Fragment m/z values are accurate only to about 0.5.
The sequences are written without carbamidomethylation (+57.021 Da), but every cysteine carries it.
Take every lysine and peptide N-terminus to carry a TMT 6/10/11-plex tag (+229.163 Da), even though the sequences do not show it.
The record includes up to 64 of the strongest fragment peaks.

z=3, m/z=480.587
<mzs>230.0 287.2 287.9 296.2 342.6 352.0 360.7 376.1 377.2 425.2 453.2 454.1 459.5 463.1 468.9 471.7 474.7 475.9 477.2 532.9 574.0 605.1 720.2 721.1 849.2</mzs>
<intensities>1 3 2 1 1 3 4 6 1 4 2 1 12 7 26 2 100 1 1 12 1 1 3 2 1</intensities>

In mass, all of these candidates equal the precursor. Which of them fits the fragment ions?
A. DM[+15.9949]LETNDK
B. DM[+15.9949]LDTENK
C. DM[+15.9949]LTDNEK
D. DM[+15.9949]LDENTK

Result: D, DM[+15.9949]LDENTK. Matched b and y ions by option: 3 for A, 5 for B, 3 for C and 8 for D.

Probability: 99%
Ions assigned: y1 376.1 | y1 isotope 377.2 | b5++ 425.2 | b7++ 532.9 | b5 849.2